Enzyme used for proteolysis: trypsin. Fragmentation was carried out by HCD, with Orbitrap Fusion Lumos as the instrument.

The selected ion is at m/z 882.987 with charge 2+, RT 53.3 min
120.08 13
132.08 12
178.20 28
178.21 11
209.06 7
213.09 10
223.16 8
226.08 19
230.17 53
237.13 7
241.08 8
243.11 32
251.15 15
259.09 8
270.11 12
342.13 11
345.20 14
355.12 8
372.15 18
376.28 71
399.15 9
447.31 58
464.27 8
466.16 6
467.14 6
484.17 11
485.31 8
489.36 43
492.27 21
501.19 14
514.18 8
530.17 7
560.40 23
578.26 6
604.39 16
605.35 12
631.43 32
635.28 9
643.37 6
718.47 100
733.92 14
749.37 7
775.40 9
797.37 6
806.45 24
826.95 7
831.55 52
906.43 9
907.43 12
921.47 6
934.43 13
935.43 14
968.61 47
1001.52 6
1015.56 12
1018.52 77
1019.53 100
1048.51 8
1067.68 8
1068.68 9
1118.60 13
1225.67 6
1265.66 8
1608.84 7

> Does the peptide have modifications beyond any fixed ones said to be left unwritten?
Yes, it has a TMT 6/10/11-plex tag on K15.

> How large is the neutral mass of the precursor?
Subtract 1.00728 from the m/z and multiply the result by 2: 1763.959 Da.

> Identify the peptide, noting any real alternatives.
  LADGPDEVHLSAIAK(+229.16)	high

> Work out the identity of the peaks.
- 376.28: y1
- 447.31: y2
- 560.40: y3
- 631.43: y4
- 718.47: y5
- 831.55: y6
- 968.61: y7
- 1067.68: y8
- 797.37: b8
- 934.43: b9
- 906.43: a9
- 270.11: int DGP
- 342.13: int PDE
- 399.15: int GPDE
- 578.26: int PDEVH
- 230.17: intact tag
- 935.43: b9 isotope
- 1068.68: y8 isotope

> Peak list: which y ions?
y1, y2, y3, y4, y5, y6, y7 and y8.

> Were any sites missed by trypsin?
Missed cleavages: none.

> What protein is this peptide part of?
Acyl-CoA dehydrogenase family member 11 (Acad11, Q80XL6), residues 751 to 765.